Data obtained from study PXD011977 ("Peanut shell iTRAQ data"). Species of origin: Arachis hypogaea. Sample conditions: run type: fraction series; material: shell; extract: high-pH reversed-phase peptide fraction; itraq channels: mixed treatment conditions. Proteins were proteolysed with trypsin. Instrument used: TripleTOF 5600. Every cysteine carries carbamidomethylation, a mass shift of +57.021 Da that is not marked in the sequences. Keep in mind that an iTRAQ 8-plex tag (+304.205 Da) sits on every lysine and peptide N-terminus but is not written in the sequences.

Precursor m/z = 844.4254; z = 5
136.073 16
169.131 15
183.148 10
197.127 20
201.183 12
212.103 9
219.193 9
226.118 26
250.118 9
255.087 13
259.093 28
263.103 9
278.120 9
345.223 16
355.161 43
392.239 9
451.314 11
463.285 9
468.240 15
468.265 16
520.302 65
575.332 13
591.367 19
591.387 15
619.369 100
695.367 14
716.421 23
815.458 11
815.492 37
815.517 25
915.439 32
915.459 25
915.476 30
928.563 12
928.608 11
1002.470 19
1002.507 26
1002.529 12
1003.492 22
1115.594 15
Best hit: SAGVPVIFDAGGMDSPIPQELLNYVDILSPNETELGR
Confidence: fairly high
Formula: C180[13C]7H297N46[15N]O61S; Error: -14.3 ppm; Observed mass: 4217.091 Da
Fragment assignments: y3 = 345.223; y8 = 915.459; y9 = 1002.470; b1 = 392.239; b2 = 463.285; b3 = 520.302; b4 = 619.369; b5 = 716.421; b6 = 815.492; b7 = 928.563; int(PQE) = 355.161; int(IPQE) = 468.240; int(PQELLN) = 695.367; Imm-Y = 136.073